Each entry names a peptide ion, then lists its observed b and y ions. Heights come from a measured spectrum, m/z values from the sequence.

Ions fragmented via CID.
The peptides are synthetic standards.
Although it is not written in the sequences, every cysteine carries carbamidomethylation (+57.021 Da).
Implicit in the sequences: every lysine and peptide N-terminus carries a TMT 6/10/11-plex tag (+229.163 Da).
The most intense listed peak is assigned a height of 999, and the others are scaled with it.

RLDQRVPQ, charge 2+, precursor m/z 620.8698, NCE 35
BEGIN PEAKS
244.129   80 y2
343.198   20 y3
386.271   70 b1
428.238   60 y7++
449.775   220 b5++
499.299   180 y4
547.835   90 b7++
614.382   999 b3
627.357   390 y5
742.384   40 y6
855.468   60 y7
898.542   20 b5
END PEAKS

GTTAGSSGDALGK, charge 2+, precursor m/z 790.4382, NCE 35
BEGIN PEAKS
287.192   40 b1
376.276   170 y1
388.239   90 b2
395.237   20 y6++
433.297   270 y2
489.287   90 b3
546.381   110 y3
560.324   210 b4
617.346   989 b5
647.346   50 y12++
704.378   240 b6
732.445   60 y5
848.431   30 b8
876.499   130 y7
963.531   999 y8
1020.552   310 y9
1034.495   180 b10
1091.589   130 y10
1147.579   210 b11
1192.637   80 y11
1204.601   120 b12
1293.685   30 y12
END PEAKS

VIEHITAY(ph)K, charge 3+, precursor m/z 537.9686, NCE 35
BEGIN PEAKS
329.239   20 b1
345.675   140 y3++
354.716   999 b4++
376.276   150 y1
396.199   450 y4++
411.258   529 b5++
442.323   30 b2
452.741   410 y5++
461.782   450 b6++
497.300   90 b7++
521.270   70 y6++
571.365   300 b3
618.815   70 b8++
619.305   390 y2
642.334   10 y8++
690.343   569 y3
708.424   589 b4
791.390   899 y4
821.508   210 b5
904.474   40 y5
922.556   10 b6
END PEAKS

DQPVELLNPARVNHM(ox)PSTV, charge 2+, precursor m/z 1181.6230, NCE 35
BEGIN PEAKS
345.197   206 b1
403.219   32 y4
473.256   206 b2
550.254   63 y5
570.308   48 b3
612.811   32 y11++
669.377   143 b4
669.833   32 y12++
687.313   32 y6
726.375   16 y13++
731.914   32 b11++
781.449   32 b12++
798.419   396 b5
801.356   48 y7
838.470   111 b13++
896.972   16 y16++
900.424   48 y8
907.000   951 b14++
911.504   190 b6
945.499   48 y17++
980.517   999 b15++
1009.528   222 y18++
1024.588   349 b7
1029.044   32 b16++
1056.526   48 y9
1072.560   174 b17++
1123.083   238 b18++
1127.563   222 y10
1138.631   476 b8
1224.615   190 y11
1235.683   32 b9
1306.720   63 b10
1338.658   174 y12
1451.742   111 y13
1462.822   79 b11
1561.890   111 b12
1564.826   111 y14
1675.933   159 b13
1693.869   48 y15
1812.992   174 b14
1889.990   79 y17
1960.027   48 b15
END PEAKS

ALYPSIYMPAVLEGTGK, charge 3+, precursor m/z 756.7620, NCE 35
BEGIN PEAKS
267.676   92 y3++
301.207   31 b1
376.276   477 y1
414.291   77 b2
417.250   15 y6++
433.297   999 y2
534.345   369 y3
550.829   169 y9++
577.355   123 b3
591.366   876 y4
616.350   31 y10++
697.881   46 y11++
720.409   369 y5
761.440   15 b5
833.493   184 y6
846.466   31 y14++
874.524   231 b6
927.997   61 y15++
932.561   15 y7
1037.587   231 b7
1100.651   108 y9
1168.627   814 b8
1336.717   61 b10
1435.786   77 b11
END PEAKS

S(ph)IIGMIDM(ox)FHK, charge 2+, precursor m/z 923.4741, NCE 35
BEGIN PEAKS
376.276   509 y1
397.169   150 b1
461.736   30 y5++
510.253   50 b2
513.335   220 y2
583.799   20 y7++
612.309   20 y8++
623.337   410 b3
660.403   150 y3
668.851   50 y9++
680.358   100 b4
725.393   110 y10++
735.840   919 b10++
807.438   999 y4
811.399   270 b5
924.483   30 b6
1035.549   280 y6
1039.510   799 b7
1166.590   130 y7
1186.545   40 b8
1223.611   639 y8
1333.614   70 b9
1336.695   270 y9
1449.780   170 y10
1470.672   130 b10
END PEAKS

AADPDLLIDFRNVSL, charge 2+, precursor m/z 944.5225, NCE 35
BEGIN PEAKS
301.207   50 b1
372.244   70 b2
487.271   999 b3
699.351   290 b5
701.390   60 y12++
735.415   30 y6
758.904   20 y13++
785.925   70 b12++
812.435   170 b6
850.442   110 y7
878.975   180 b14++
925.519   80 b7
963.526   40 y8
1076.610   30 y9
1189.694   250 y10
1401.774   709 y12
1516.801   10 y13
1587.838   20 y14
END PEAKS

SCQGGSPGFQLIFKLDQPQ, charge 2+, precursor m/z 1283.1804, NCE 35
BEGIN PEAKS
605.291   20 b3
662.313   20 b4
719.334   30 b5
806.366   110 b6
957.557   30 y6
960.441   20 b8
983.535   150 b14++
1040.077   100 b15++
1097.590   999 b16++
1104.625   60 y7
1107.509   40 b9
1161.620   509 b17++
1210.146   40 b18++
1217.709   30 y8
1235.568   50 b10
1330.793   20 y9
1348.652   50 b11
1458.852   10 y10
1461.736   70 b12
1608.804   30 b13
1759.994   60 y13
1961.069   10 y16
END PEAKS

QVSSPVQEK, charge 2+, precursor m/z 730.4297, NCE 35
BEGIN PEAKS
358.229   790 b1
376.276   859 y1
415.253   12 y5++
457.297   523 b2
458.769   23 y6++
502.285   105 y7++
505.318   360 y2
544.329   465 b3
551.819   46 y8++
631.361   604 b4
633.377   360 y3
827.482   244 b6
829.498   941 y5
916.530   407 y6
955.541   256 b7
1003.562   999 y7
1084.584   418 b8
1102.631   871 y8
END PEAKS